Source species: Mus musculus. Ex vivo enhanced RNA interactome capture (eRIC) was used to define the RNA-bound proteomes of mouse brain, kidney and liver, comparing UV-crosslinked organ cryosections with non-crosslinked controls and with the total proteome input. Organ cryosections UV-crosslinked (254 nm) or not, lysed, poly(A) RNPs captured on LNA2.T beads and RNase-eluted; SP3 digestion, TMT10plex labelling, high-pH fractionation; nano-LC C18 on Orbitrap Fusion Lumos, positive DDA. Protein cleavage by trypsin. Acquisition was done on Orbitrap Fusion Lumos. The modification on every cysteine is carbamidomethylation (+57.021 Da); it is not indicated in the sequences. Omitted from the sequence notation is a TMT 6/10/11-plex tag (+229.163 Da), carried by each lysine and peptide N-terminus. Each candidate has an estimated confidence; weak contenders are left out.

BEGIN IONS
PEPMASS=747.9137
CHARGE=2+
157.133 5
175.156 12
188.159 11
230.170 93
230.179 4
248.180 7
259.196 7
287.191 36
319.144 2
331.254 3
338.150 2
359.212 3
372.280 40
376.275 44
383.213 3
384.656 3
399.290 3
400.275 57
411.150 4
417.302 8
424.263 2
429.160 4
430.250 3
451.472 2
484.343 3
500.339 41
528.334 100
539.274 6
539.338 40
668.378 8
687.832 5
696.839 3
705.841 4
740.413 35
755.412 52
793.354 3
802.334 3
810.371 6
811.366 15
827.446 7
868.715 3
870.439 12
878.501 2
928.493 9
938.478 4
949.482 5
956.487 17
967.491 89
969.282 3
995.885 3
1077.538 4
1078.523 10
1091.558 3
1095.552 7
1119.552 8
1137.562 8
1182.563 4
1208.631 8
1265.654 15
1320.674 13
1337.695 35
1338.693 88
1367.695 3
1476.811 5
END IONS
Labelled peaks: 376.275 (y1 +K), 539.338 (y2 +Y), 668.378 (y3 +E), 755.412 (y4 +S), 870.439 (y5 +D), 967.491 (y6 +P), 1095.552 (y7 +Q), 1208.631 (y8 +L), 287.191 (b1 +G), 400.275 (b2 +L), 528.334 (b3 +Q), 740.413 (b5 +PD), 827.446 (b6 +S), 956.487 (b7 +E), 1119.552 (b8 +Y), 949.482 (y6-H2O), 1077.538 (y7-H2O), 1078.523 (y7-NH3), 539.274 (y7-H2O++), 938.478 (b7-H2O), 259.196 (a1), 372.280 (a2), 500.339 (a3), 928.493 (a7), 1091.558 (a8), 429.160 (int. PDSE), 230.170 (intact tag)
Plausible peptides:
#1 GLQPDSEYK [99%]
PTMs: only the fixed ones | Elemental formula: C61[13C]8H109N13[15N]2O21 | Calculated mass: 1493.8132 Da | Mass error: -0.2 ppm | Explained intensity: 71% | Bond coverage: 8 of 8 | Source protein: Collagen alpha-1(XIV) chain (Col14a1, Q80X19) | Taxon: Mus musculus | Measured neutral mass: 1493.813 Da | Cleavage: one end was not made by the enzyme